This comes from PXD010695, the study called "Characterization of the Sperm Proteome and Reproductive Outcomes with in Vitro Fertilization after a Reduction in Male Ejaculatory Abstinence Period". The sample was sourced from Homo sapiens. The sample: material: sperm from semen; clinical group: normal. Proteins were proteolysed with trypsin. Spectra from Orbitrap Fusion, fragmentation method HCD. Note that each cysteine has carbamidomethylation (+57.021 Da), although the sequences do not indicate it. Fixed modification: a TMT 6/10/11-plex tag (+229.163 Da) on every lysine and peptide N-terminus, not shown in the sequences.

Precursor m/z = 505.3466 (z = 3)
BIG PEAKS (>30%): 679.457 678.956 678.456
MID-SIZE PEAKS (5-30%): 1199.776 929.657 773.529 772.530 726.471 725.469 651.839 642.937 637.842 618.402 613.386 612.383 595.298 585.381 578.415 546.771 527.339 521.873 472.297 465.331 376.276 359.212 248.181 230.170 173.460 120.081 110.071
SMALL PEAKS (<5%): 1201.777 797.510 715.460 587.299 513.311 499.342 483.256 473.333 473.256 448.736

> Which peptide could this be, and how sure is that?
ELLPVKK
Match confidence: 99%

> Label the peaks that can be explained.
intact tag 230.17; y1 376.28; y4(2+) 465.33; b3 585.38; b2 472.30; y4 929.66; y6(2+) 578.42; b1 359.21; y5(2+) 521.87; parent-H2O(3+) 499.34

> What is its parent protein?
ATP-dependent RNA helicase A (DHX9, Q08211), residues 386 to 392.

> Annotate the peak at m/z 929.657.
The ion at m/z 929.657 is y4, corresponding to the last 4 residues (PVKK), charge 1+.